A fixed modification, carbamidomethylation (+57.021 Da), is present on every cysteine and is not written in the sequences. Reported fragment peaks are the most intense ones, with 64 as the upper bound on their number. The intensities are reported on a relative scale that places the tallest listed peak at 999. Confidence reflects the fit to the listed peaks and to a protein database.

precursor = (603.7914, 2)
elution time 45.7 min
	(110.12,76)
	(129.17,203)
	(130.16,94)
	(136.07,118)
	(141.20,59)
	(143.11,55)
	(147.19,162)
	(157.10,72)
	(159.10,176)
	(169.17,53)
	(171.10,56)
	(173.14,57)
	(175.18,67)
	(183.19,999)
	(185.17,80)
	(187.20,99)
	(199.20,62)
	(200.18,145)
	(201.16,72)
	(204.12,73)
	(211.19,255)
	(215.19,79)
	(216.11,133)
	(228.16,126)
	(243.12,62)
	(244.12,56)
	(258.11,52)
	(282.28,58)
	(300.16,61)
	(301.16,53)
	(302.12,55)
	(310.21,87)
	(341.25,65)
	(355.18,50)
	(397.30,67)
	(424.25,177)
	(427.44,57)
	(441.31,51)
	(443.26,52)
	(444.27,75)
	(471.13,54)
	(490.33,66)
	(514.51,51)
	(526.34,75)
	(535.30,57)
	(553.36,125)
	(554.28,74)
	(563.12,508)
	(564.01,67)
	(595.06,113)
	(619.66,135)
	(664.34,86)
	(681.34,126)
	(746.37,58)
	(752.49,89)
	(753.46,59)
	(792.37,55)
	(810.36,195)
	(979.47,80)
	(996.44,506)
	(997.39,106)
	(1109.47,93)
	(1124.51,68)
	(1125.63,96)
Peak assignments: 129.17 is y1-H2O+, 136.07 is Imm-Y, 147.19 is y1+, 159.10 is Imm-W, 183.19 is a2+, 211.19 is b2+, 310.21 is y2+, 341.25 is y5++, 397.30 is b3+, 424.25 is y3+, 526.34 is b4+, 535.30 is y4-H2O+, 553.36 is y4+, 595.06 is p-H2O++, 664.34 is y5-NH3+, 681.34 is y5+, 792.37 is y6-H2O+, 810.36 is y6+, 979.47 is y7-NH3+, 996.44 is y7+, 997.39 is y7+ M+1, 1109.47 is y8+
Suggested sequence: PIWEQENYK
Estimated confidence: secure, 99%
Modifications: none
Molecular formula: C56H79N13O17
Mass error: -2.8 ppm
Intensity explained: 53%
Bond coverage: 8 of 8
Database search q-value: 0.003
Source protein: Putative major capsid protein (SPN3US_0075, G5DEG8)
Residues: 455-463
Organism: Salmonella phage

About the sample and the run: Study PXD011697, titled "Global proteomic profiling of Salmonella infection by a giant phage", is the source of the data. Species of origin: Salmonella phage SPN3US. The sample: material: cells; medium: M9CA medium with glucose. Cleavage enzyme: trypsin. Acquisition instrument: Orbitrap Fusion Lumos. Fragment tolerance: 0.5 m/z.